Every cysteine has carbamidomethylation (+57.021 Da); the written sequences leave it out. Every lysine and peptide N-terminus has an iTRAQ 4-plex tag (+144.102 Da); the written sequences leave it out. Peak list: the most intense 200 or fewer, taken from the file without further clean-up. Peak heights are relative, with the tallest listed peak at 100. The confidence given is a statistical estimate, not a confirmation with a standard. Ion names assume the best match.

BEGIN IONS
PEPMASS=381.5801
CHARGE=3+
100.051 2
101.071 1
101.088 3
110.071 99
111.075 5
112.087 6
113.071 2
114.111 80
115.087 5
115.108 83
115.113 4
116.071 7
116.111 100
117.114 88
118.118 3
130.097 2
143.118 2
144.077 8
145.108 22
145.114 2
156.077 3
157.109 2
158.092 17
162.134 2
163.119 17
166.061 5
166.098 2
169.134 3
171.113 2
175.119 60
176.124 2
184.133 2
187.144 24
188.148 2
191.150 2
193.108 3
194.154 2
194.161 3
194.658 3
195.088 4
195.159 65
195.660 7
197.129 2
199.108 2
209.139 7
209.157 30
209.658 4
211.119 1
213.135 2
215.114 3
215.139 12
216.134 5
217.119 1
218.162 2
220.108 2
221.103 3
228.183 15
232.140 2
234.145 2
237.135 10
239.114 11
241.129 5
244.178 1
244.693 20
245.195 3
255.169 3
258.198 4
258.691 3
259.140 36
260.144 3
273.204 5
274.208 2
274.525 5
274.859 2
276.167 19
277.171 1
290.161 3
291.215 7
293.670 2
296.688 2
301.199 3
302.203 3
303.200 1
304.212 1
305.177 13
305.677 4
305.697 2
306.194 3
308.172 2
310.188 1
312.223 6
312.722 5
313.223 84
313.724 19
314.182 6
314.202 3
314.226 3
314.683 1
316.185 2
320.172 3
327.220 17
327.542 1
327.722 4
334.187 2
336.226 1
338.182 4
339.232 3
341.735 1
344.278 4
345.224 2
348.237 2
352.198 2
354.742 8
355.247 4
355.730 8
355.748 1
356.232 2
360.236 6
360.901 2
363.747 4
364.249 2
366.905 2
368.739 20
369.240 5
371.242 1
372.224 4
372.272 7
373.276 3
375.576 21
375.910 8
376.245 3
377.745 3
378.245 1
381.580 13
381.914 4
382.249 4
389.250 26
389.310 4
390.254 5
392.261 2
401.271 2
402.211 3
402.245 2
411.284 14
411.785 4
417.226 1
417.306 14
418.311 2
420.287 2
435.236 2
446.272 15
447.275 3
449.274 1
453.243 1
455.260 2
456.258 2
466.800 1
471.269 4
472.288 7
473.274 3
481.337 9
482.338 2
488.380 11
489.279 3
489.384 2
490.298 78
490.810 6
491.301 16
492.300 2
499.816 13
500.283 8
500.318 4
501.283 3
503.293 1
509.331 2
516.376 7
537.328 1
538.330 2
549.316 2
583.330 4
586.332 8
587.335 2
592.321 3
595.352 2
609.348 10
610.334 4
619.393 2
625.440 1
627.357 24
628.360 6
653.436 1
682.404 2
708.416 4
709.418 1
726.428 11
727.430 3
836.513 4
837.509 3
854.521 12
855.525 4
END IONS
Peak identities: 175.119 y1 +R; 276.167 y2 +T; 389.250 y3 +I; 490.298 y4 +T; 627.357 y5 +H; 314.182 y5²⁺; 726.428 y6 +V; 417.306 b1 +K; 209.157 b1²⁺; 516.376 b2 +V; 258.691 b2²⁺; 653.436 b3 +H; 327.220 b3²⁺; 377.745 b4²⁺ +T; 157.109 y1-H2O; 158.092 y1-NH3; 259.140 y2-NH3; 371.242 y3-H2O; 372.224 y3-NH3; 472.288 y4-H2O; 473.274 y4-NH3; 609.348 y5-H2O; 610.334 y5-NH3; 305.177 y5-H2O²⁺; 708.416 y6-H2O; 368.739 b4-H2O²⁺; 389.310 a1; 488.380 a2; 625.440 a3; 375.576 prec-H2O³⁺; 381.580 prec³⁺; 187.144 int. TI-CO; 197.129 int. TI-H2O; 209.139 int. VH-CO; 211.119 int. HT-CO; 215.139 int. TI; 221.103 int. HT-H2O; 237.135 int. VH; 239.114 int. HT; 316.185 int. TIT; 320.172 int. VHT-H2O; 334.187 int. HTI-H2O; 338.182 int. VHT; 352.198 int. HTI; 453.243 int. HTIT; 110.071 immonium H; 112.087 immonium R-NH3; 145.108 cleaved tag; 114.111 reporter ion; 115.108 reporter ion; 115.113 reporter ion; 116.111 reporter ion; 117.114 reporter ion; 111.075 immonium H isotope; 118.118 reporter ion isotope; 176.124 y1 isotope; 188.148 int. TI-CO isotope; 209.658 b1²⁺ isotope; 260.144 y2-NH3 isotope; 277.171 y2 isotope; 305.677 y5-H2O²⁺ isotope; 314.683 y5²⁺ isotope; 327.722 b3²⁺ isotope; 369.240 b4-H2O²⁺ isotope; 375.910 prec-H2O³⁺ isotope; 376.245 prec-H2O³⁺ 2nd isotope; 378.245 b4²⁺ isotope; 381.914 prec³⁺ isotope; 382.249 prec³⁺ 2nd isotope; 390.254 y3 isotope; 418.311 b1 isotope; 489.384 a2 isotope; 491.301 y4 isotope; 492.300 y4 2nd isotope; 628.360 y5 isotope; 709.418 y6-H2O isotope; 727.430 y6 isotope
Best match: KVHTITR (prob. 0.99)
Mods: only the fixed ones | Monoisotopic mass: 1141.7175 Da | Precursor mass error: +0.8 ppm | Cleavages seen: 6 of 6 | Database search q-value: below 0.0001 | From protein: Cilia- and flagella-associated protein 144 (Cfap144, Q5NC57) | Residues: 44-50 | Species: Mus musculus | Observed mass: 1141.718 Da

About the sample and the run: Sample from Mus musculus. Sample conditions: material: sperm; itraq mix: Cmtm4 knockout and wild type. Proteolysis was carried out with trypsin. Instrument = Q Exactive.